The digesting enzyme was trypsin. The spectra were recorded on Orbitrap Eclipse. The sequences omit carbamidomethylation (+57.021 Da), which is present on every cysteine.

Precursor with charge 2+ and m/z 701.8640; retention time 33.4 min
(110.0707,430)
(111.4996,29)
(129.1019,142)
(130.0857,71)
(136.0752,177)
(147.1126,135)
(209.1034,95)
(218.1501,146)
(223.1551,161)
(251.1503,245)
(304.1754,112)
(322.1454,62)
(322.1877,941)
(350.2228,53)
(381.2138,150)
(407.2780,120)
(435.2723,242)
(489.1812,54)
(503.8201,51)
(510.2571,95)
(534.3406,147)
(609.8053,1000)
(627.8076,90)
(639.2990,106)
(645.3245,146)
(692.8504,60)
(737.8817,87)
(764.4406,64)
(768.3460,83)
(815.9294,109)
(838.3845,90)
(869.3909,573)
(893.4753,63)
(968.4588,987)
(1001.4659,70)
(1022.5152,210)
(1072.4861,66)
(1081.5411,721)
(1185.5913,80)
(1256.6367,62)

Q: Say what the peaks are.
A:
mz,ion
147.1126,y(1)
218.1501,y(2)
381.2138,y(3)
510.2571,y(4)
639.2990,y(5)
768.3460,y(6)
869.3909,y(7)
968.4588,y(8)
1081.5411,y(9)
609.8053,y(10) 2+
645.3245,y(11) 2+
322.1877,b(3)
435.2723,b(4)
534.3406,b(5)
893.4753,b(8)
1022.5152,b(9)
1185.5913,b(10)
129.1019,y(1)-H2O
130.0857,y(1)-NH3
304.1754,b(3)-H2O
407.2780,a(4)
209.1034,int. AH
223.1551,int. HL-CO
251.1503,int. HL
489.1812,int. TEEE
110.0707,immonium H
136.0752,immonium Y

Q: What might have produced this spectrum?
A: LAHLVTEEEYAK 99%

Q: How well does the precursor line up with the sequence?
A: Referenced to the computed m/z of 701.8643, the error is -0.4 ppm.

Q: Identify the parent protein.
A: CAAX prenyl protease (TGME49_221170, A0A125YGE3), residues 50 to 61.

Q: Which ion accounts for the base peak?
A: The signal at m/z 609.8053 corresponds to y(10) 2+, namely the last 10 residues (HLVTEEEYAK), charge 2+.